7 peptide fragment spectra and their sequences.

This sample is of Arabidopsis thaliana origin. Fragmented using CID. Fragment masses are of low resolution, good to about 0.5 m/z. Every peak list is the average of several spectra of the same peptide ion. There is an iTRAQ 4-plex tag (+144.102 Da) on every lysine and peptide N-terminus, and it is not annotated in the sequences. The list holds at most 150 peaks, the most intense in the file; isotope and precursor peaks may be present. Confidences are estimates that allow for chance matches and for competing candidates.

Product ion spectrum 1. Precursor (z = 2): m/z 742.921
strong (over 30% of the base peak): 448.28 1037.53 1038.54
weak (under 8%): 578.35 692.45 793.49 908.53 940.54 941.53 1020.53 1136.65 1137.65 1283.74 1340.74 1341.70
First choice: GFVPFSQISSK
Certainty: 0.99
Monoisotopic mass: 1483.8278 Da
Cleavages seen: 6 of 10
Protein: Small ribosomal subunit protein bS1c (RPS1, Q93VC7)
Interpreted peaks:
y_8	1037.53
y_8 iso1	1038.54
b_3	448.28
y_6	793.49
y_9	1136.65
y_4	578.35
y_7	940.54
b_5	692.45
y_9 iso1	1137.65
y_7 iso1	941.53
y_10	1283.74

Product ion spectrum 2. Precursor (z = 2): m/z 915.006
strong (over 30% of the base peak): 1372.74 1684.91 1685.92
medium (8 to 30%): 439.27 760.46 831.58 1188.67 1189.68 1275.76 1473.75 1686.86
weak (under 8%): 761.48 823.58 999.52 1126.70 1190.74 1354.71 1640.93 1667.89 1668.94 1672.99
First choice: PNTPSPIFAGSTGGLLR
Certainty: 0.90
Monoisotopic mass: 1827.9965 Da
Cleavages seen: 7 of 16
Interpreted peaks:
y_14	1372.74
b_3-H2O	439.27
y_12	1188.67
y_12 iso1	1189.68
y_8	760.46
y_9	831.58
y_15	1473.75
y_13	1275.76
y_8 iso1	761.48
a_7	823.58
b_10	1126.70

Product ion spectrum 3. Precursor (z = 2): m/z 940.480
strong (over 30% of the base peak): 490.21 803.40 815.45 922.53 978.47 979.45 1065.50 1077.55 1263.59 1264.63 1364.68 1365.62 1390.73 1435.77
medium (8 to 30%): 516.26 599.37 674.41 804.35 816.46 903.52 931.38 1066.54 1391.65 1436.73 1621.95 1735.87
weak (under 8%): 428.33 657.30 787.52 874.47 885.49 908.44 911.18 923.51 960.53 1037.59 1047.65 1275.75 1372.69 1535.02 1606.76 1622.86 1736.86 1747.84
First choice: NSVATGEVYPLDSEVR
Certainty: 0.99
Monoisotopic mass: 1878.9445 Da
Cleavages seen: 11 of 15
Protein: 3-isopropylmalate dehydratase small subunit 1 (SSU1, Q9ZW85)
Interpreted peaks:
y_7	815.45
y_8	978.47
b_7	803.40
b_9	1065.50
y_11	1263.59
y_12	1364.68
y_9	1077.55
y_13	1435.77
y_4	490.21
y_8 iso1	979.45
y_11 iso1	1264.63
y_12 iso1	1365.62
b_12	1390.73
b_4	516.26
prec-H2O^2+	931.38
y_13 iso1	1436.73
y_7 iso1	816.46
b_5-H2O	599.37
b_9 iso1	1066.54
b_7 iso1	804.35
b_12 iso1	1391.65
y_15	1621.95
b_6	674.41
b_14	1606.76
b_11	1275.75
b_8-NH3	885.49
b_12-H2O	1372.69
y_8-H2O	960.53
b_9-H2O	1047.65
y_15 iso1	1622.86
a_9	1037.59
a_8	874.47
b_6-NH3	657.30
b_3-NH3	428.33

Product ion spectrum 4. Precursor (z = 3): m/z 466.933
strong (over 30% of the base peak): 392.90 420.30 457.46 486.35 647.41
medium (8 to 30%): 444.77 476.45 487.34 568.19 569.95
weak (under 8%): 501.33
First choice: LVEEHGAVEK
Certainty: 0.90
Monoisotopic mass: 1397.7758 Da
Cleavages seen: 4 of 9
Protein: Small ribosomal subunit protein cS22 (PSRP2, Q8VYM4)
Interpreted peaks:
y_5	647.41
y_7^2+	457.46
y_2	420.30
b_3	486.35
y_6^2+	392.90
b_3 iso1	487.34
y_3-H2O	501.33

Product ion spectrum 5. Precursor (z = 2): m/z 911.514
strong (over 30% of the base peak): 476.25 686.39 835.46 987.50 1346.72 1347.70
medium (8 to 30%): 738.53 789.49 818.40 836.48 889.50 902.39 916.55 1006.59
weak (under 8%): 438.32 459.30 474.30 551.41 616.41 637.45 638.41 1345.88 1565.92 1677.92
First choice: ISMPIMVAPTAFQK
Certainty: 0.90
Monoisotopic mass: 1821.0136 Da
Cleavages seen: 6 of 13
Protein: Glycolate oxidase 2 (GLO2, Q9LRS0)
Interpreted peaks:
y_11	1346.72
y_6	835.46
y_11 iso1	1347.70
b_8	987.50
b_5	686.39
b_3	476.25
y_6 iso1	836.48
y_6-NH3	818.40
prec-H2O^2+	902.39
y_7-NH3	889.50
a_6	789.49
b_7	916.55
y_5	738.53
y_4	637.45
y_4 iso1	638.41
y_10-H2O^2+	616.41
b_3-NH3	459.30

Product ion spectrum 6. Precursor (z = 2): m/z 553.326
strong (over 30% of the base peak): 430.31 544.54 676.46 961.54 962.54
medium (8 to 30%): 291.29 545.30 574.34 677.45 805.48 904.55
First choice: GVEGSLQK
Certainty: 0.99
Monoisotopic mass: 1104.6383 Da
Cleavages seen: 5 of 7
Protein: Ferredoxin-dependent glutamate synthase 1, chloroplastic/mitochondrial (GLU1, Q9ZNZ7)
Interpreted peaks:
prec-H2O^2+	544.54
y_5	676.46
b_3	430.31
y_1	291.29
y_6	805.48
y_5 iso1	677.45
y_7	904.55
b_5	574.34

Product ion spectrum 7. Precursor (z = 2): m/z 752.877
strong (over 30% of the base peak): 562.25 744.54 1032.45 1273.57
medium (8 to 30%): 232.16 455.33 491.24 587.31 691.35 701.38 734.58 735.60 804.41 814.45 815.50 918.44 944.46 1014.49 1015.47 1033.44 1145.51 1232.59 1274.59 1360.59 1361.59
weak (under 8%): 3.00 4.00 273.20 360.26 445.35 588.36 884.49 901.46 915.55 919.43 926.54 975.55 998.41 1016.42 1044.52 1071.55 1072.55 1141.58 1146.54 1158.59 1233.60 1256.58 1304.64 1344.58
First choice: GASINNLEAGSDGR
Certainty: 0.99
Monoisotopic mass: 1503.7399 Da
Cleavages seen: 11 of 13
Protein: Monodehydroascorbate reductase, chloroplastic/mitochondrial (MDAR5, P92947)
Interpreted peaks:
y_10	1032.45
b_12	1273.57
y_6	562.25
y_7	691.35
b_7	814.45
b_12 iso1	1274.59
b_6	701.38
y_10 iso1	1033.44
y_9	918.44
y_2	232.16
b_5	587.31
b_9	1014.49
y_8	804.41
b_4-H2O	455.33
y_5	491.24
b_7 iso1	815.50
y_12	1232.59
y_11	1145.51
b_12-NH3	1256.58
b_3	360.26
y_12 iso1	1233.60
y_9 iso1	919.43
y_11 iso1	1146.54
b_8-NH3	926.54
a_4	445.35
b_5 iso1	588.36
b_10	1071.55
b_2	273.20
y_9-NH3	901.46
a_8	915.55
b_10 iso1	1072.55
b_11-NH3	1141.58
b_11	1158.59